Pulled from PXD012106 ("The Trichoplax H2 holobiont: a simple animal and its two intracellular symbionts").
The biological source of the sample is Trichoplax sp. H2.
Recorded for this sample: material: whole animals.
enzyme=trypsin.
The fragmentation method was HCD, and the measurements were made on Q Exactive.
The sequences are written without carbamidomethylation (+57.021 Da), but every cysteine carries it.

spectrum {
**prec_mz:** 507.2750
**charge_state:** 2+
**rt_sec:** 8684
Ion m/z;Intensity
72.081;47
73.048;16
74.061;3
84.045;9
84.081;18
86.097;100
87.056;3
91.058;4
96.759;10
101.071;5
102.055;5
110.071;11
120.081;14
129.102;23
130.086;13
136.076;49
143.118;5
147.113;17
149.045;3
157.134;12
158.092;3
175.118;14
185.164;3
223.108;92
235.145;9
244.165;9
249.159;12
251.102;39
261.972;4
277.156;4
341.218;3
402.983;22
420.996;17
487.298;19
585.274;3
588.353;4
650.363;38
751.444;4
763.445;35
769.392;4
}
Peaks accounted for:
m/z 175.118: y1 +R
m/z 487.298: y4 +NVV
m/z 650.363: y5 +Y
m/z 763.445: y6 +L
m/z 251.102: b2 +SY
m/z 158.092: y1-NH3
m/z 223.108: a2
m/z 249.159: int(YL-CO)
m/z 277.156: int(YL)
m/z 72.081: imm. V
m/z 86.097: imm. L/I
m/z 87.056: imm. N
m/z 136.076: imm. Y
Match: SYLYNVVR
Estimated confidence: 0.95
Also possible: none
Monoisotopic mass: 1012.5342 Da; Precursor mass error: +1.2 ppm; Bonds covered: 4 of 7; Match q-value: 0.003